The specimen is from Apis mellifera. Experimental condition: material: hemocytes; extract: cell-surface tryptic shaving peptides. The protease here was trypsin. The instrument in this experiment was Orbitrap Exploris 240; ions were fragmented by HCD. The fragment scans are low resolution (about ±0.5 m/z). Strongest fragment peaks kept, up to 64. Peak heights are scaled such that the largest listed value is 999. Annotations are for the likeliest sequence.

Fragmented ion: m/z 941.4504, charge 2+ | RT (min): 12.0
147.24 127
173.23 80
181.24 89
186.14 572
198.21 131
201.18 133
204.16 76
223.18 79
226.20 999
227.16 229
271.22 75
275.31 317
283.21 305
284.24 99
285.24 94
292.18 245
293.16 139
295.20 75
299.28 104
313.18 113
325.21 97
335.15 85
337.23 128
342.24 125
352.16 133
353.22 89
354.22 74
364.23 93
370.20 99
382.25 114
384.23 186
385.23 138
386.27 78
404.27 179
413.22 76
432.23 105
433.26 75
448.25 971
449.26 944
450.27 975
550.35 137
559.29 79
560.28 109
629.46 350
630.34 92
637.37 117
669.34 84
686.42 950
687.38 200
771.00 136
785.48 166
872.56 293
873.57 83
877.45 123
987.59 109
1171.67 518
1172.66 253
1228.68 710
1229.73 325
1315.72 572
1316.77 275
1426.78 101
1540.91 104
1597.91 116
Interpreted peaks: 147.24 is y_1 +K | 275.31 is y_3 +GA | 404.27 is y_4 +E | 629.46 is y_6 +PQ | 686.42 is y_7 +G | 785.48 is y_8 +V | 872.56 is y_9 +S | 987.59 is y_10 +D | 1171.67 is y_12 +PS | 1228.68 is y_13 +G | 1315.72 is y_14 +S | 1540.91 is y_16 +PQ | 771.00 is y_16²⁺ | 1597.91 is y_17 +G | 186.14 is b_2 +AN | 285.24 is b_3 +V | 342.24 is b_4 +G | 201.18 is y_2-NH3 | 669.34 is y_7-NH3 | 1426.78 is y_15-NH3 | 325.21 is b_4-NH3 | 550.35 is b_6-NH3 | 637.37 is b_7-NH3 | 877.45 is b_10-H2O | 630.34 is y_6+i | 687.38 is y_7+i | 873.57 is y_9+i | 1172.66 is y_12+i | 1229.73 is y_13+i | 1316.77 is y_14+i
Match: ANVGPQSGPSDSVGPQEGAK - 0.99
Modifications: none; Theoretical neutral mass: 1880.8864 Da; Explained intensity: 50%; Bond coverage: 14 of 19; Precursor neutral mass: 1880.886 Da